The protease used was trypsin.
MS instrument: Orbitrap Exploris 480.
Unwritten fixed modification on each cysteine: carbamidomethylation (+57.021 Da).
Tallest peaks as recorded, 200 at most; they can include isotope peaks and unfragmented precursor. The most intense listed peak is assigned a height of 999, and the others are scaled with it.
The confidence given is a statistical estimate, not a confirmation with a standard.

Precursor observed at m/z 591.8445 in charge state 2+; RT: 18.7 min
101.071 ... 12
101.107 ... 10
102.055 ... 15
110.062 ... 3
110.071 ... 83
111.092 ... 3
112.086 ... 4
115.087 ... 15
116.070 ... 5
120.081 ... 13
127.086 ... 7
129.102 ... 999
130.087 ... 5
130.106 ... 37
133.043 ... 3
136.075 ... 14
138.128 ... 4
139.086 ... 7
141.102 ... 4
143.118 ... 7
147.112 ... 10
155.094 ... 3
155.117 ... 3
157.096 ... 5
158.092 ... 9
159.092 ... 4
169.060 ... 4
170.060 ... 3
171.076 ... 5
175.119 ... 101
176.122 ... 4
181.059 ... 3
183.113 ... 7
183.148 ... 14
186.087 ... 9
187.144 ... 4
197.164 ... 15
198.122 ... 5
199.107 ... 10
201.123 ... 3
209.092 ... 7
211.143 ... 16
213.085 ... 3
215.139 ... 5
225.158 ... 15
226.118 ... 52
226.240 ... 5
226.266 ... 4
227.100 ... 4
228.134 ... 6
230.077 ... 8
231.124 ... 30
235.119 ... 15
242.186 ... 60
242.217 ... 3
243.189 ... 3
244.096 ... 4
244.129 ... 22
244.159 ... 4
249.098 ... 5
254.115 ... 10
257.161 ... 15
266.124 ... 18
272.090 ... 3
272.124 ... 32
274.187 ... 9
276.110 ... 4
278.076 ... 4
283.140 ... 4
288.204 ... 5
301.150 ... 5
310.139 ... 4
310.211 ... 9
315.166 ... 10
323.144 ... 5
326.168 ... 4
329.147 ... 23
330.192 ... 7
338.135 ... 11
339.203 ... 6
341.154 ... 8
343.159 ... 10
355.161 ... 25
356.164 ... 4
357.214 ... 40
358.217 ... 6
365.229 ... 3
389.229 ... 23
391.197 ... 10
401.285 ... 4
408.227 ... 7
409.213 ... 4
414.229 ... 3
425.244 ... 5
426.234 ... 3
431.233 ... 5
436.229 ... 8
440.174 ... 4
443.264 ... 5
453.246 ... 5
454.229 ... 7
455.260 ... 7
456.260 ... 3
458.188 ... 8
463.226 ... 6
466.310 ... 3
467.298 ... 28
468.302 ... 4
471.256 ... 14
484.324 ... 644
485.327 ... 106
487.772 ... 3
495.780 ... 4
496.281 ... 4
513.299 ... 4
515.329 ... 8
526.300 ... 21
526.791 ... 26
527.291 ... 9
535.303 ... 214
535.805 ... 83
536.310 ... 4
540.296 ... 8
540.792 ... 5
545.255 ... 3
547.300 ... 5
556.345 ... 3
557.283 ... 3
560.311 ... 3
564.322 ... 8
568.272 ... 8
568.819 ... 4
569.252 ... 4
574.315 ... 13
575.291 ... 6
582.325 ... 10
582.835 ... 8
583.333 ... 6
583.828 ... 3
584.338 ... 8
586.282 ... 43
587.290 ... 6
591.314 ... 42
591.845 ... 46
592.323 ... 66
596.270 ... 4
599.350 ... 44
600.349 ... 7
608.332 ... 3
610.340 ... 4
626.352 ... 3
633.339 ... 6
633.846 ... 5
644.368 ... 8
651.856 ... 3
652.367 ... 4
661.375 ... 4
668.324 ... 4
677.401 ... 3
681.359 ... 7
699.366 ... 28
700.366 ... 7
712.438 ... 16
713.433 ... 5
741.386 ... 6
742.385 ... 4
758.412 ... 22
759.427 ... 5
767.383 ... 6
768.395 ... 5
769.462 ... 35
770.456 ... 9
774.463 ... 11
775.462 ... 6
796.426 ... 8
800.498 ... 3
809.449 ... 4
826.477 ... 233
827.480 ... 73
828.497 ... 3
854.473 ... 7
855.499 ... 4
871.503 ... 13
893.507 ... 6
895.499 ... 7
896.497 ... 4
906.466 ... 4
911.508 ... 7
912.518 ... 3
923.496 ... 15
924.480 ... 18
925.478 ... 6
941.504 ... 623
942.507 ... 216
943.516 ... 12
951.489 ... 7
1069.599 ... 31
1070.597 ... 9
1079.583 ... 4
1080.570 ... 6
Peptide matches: {"IKDGGIDPLVR": "99%"}
PTMs: none
Elemental formula: C52H91N15O16
Monoisotopic mass: 1181.6768 Da
Mass error: -2.0 ppm
Bonds covered: 10 of 10
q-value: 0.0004
Explained peaks: 175.12 -> y1+; 274.19 -> y2+; 484.32 -> y4+; 599.35 -> y5+; 712.44 -> y6+; 769.46 -> y7+; 826.48 -> y8+; 941.50 -> y9+; 1069.60 -> y10+; 535.30 -> y10++; 242.19 -> b2+; 357.21 -> b3+; 414.23 -> b4+; 471.26 -> b5+; 584.34 -> b6+; 699.37 -> b7+; 796.43 -> b8+; 158.09 -> y1-NH3+; 257.16 -> y2-NH3+; 466.31 -> y4-H2O+; 467.30 -> y4-NH3+; 582.33 -> y5-NH3+; 809.45 -> y8-NH3+; 923.50 -> y9-H2O+; 924.48 -> y9-NH3+; 526.30 -> y10-H2O++; 526.79 -> y10-NH3++; 225.16 -> b2-NH3+; 339.20 -> b3-H2O+; 453.25 -> b5-H2O+; 454.23 -> b5-NH3+; 681.36 -> b7-H2O+; 495.78 -> b10-H2O++; 496.28 -> b10-NH3++; 443.26 -> a5+; 556.35 -> a6+; 582.84 -> p-H2O++; 591.85 -> p++; 183.15 -> int. PL-CO; 211.14 -> int. PL; 213.09 -> int. DP; 228.13 -> int. GGI; 230.08 -> int. DGG; 244.13 -> int. KD; 301.15 -> int. KDG; 310.21 -> int. PLV; 326.17 -> int. IDP; 343.16 -> int. DGGI; 101.11 -> immonium K; 112.09 -> immonium R-NH3; 176.12 -> y1+ M+1; 243.19 -> b2+ M+1; 358.22 -> b3+ M+1; 468.30 -> y4-NH3+ M+1; 485.33 -> y4+ M+1; 527.29 -> y10-NH3++ M+1; 535.81 -> y10++ M+1; 536.31 -> y10++ M+2; 583.33 -> p-H2O++ M+1; 600.35 -> y5+ M+1; 700.37 -> b7+ M+1; 827.48 -> y8+ M+1; 925.48 -> y9-NH3+ M+1; 942.51 -> y9+ M+1; 943.52 -> y9+ M+2; 1070.60 -> y10+ M+1